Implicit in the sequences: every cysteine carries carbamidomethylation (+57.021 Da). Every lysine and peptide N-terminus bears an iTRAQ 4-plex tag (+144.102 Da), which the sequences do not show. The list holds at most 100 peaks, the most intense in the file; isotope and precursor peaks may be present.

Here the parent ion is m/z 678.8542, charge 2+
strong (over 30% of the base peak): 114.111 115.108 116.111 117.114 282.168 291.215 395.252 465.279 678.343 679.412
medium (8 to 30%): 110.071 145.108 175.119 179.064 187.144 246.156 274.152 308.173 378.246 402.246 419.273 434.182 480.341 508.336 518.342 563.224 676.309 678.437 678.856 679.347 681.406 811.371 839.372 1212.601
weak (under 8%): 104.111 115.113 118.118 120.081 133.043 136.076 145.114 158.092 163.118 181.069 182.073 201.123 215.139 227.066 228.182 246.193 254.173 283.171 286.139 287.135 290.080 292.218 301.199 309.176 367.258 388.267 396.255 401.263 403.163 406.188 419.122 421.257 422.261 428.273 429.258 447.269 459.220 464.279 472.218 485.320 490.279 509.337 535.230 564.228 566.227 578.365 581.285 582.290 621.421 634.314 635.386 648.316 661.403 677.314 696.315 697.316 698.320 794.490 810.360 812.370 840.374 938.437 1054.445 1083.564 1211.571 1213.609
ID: ECELYVQK
Match confidence: very strong, 99%
Molecular formula: C54[13C]6H97N13[15N]2O18S | Monoisotopic mass: 1355.6999 Da | Precursor mass error: -4.4 ppm | Share of listed intensity explained: 52% | Bonds covered: 7 of 7 | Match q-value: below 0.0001 | Protein: cAMP-dependent protein kinase type I-alpha regulatory subunit (Prkar1a, Q9DBC7) | Species: Mus musculus | Precursor neutral mass: 1355.694 Da | Residues whose order the peaks leave open: none
Ions assigned:
116.111 → reporter ion
117.114 → reporter ion
114.111 → reporter ion
115.108 → reporter ion
291.215 → y1
563.224 → b3
676.309 → b4
145.108 → tag ion
402.246 → y2-17
678.856 → precursor^2+
518.342 → y3
839.372 → b5
419.273 → y2
681.406 → y4
246.156 → a1
274.152 → b1
434.182 → b2
535.230 → a3
794.490 → y5
401.263 → y2-18
403.163 → internal-CEL
648.316 → a4
1083.564 → y7
136.076 → imm Y
292.218 → y1 isotope
406.188 → a2
938.437 → b6
133.043 → imm C(cam)
564.228 → b3 isotope
677.314 → b4 isotope
115.113 → reporter ion
566.227 → internal-CELY
840.374 → b5 isotope
118.118 → reporter ion isotope

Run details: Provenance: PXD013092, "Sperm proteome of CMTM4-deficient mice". Organism of origin: Mus musculus. Conditions of this sample: material: sperm; itraq mix: Cmtm4 knockout and wild type. The protease used was trypsin. The instrument was Q Exactive.